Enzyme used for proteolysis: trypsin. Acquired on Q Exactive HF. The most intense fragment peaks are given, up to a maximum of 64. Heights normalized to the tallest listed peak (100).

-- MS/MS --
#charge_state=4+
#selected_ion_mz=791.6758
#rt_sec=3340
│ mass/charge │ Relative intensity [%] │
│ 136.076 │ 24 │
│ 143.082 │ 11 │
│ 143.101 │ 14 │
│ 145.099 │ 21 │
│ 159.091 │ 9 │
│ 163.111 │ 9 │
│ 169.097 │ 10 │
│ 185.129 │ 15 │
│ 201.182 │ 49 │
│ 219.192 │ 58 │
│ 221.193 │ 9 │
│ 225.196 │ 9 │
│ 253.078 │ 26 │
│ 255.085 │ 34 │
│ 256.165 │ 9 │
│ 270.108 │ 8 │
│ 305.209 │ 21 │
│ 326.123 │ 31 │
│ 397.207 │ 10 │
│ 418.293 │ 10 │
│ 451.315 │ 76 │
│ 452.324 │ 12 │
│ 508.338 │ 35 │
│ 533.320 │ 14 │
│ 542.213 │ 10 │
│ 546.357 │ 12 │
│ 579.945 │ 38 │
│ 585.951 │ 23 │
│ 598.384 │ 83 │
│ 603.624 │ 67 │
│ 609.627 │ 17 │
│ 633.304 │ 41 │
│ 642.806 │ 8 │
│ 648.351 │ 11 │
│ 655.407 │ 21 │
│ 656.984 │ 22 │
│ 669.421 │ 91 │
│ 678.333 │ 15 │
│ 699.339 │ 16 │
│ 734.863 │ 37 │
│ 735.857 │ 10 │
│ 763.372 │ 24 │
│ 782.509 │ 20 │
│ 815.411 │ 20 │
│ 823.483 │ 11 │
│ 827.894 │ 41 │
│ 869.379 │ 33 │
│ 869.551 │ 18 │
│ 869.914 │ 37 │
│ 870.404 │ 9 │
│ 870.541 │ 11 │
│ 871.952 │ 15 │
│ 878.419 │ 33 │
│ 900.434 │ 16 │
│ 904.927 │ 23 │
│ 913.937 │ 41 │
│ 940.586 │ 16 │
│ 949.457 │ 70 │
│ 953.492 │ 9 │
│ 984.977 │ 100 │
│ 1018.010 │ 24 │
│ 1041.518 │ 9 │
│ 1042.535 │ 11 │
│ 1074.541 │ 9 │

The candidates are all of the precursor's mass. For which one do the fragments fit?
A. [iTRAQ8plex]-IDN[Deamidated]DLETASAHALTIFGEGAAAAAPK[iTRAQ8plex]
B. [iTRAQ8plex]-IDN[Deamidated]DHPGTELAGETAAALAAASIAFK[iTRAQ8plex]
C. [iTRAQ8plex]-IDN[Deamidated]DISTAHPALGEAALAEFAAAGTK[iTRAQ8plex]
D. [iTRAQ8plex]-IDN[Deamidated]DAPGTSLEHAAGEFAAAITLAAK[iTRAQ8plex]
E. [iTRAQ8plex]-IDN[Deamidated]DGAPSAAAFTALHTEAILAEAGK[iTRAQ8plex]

Answer: B
Per candidate, the matched b and y ions number 5 for A, 20 for B, 5 for C, 5 for D and 6 for E.

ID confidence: 98%
What each peak is:
int AA 143.082
int LA 185.129
int AAL 256.165
b1 418.293
y1 451.315
b2 533.320
y2 598.384
b9++ 642.806
b3 648.351
y3 669.421
b10++ 699.339
b11++ 734.863
b4 763.372
y4 782.509
b13++ 827.894
y5 869.551
b14-NH3++ 869.914
b14++ 878.419
b5 900.434
b15-H2O++ 904.927
b15++ 913.937
y6 940.586
b16++ 949.457
b17++ 984.977
b18++ 1041.518